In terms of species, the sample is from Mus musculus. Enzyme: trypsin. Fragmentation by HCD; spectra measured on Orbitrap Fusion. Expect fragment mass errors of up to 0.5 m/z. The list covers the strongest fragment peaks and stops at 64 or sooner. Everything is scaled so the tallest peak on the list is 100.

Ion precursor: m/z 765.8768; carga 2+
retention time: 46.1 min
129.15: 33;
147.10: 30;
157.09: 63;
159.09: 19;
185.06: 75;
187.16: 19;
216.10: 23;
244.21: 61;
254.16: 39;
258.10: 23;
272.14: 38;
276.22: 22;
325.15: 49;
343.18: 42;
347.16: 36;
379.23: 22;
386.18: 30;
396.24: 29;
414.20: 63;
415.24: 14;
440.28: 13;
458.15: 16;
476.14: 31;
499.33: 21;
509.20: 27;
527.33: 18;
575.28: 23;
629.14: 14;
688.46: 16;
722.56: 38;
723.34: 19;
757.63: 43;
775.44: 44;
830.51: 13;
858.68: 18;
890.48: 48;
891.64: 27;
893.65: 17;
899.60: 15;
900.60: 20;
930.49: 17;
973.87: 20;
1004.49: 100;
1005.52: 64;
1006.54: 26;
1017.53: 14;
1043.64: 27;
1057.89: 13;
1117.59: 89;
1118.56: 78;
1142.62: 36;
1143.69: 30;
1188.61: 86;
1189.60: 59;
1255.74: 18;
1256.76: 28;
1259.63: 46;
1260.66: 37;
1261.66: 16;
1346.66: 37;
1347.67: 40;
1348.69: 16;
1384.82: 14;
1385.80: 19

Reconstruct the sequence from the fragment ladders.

Precursor (2+) at m/z 765.8768: neutral mass 1529.739 Da.

y ions read from the C-terminal end; the starting point is water plus a proton (19.018):
y1 147.10: +128.08 = K/Q
y2 244.21: +97.11 = P
y3 347.16: +102.95 = C
y4 476.14: +128.98 = E
y5 575.28: +99.14 = V
y6 688.46: +113.18 = L/I
y7 775.44: +86.98 = S
y8 890.48: +115.04 = D
y9 1004.49: +114.01 = N
y10 1117.59: +113.10 = L/I
y11 1188.61: +71.02 = A
y12 1259.63: +71.02 = A
y13 1346.66: +87.03 = S
Delta mass, final y ion to intact peptide (MH+): 184.09 = a gap, perhaps A + L/I, or P + S

Beginning at a proton (1.007), read the b ions from the N-terminus:
b2 185.06: +184.05 = a gap, perhaps A + L/I, or P + S
b3 272.14: +87.08 = S
b4 343.18: +71.04 = A
b5 414.20: +71.02 = A
b6 527.33: +113.13 = L/I

Result: (184.05 Da)SAALNDSLVECP(K/Q), incomplete where a mass is shown. Any L could be I.

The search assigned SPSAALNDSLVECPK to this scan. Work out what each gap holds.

The gap of 184.05 is SP, calculated 184.085.
Peptide mass: 1529.740 Da (calculated).

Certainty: near certain
Matched peaks:
147.10 y1 +K
244.21 y2 +P
347.16 y3 +C
476.14 y4 +E
575.28 y5 +V
688.46 y6 +L
775.44 y7 +S
890.48 y8 +D
1004.49 y9 +N
1117.59 y10 +L
1188.61 y11 +A
1259.63 y12 +A
1346.66 y13 +S
722.56 y14^2 +P
185.06 b2 +SP
272.14 b3 +S
343.18 b4 +A
414.20 b5 +A
527.33 b6 +L
129.15 y1-H2O
458.15 y4-H2O
379.23 y7-H2O^2
254.16 b3-H2O
325.15 b4-H2O
396.24 b5-H2O
509.20 b6-H2O
157.09 a2
386.18 a5
499.33 a6
415.24 b5 iso1
891.64 y8 iso1
1005.52 y9 iso1
1118.56 y10 iso1
1189.60 y11 iso1
1260.66 y12 iso1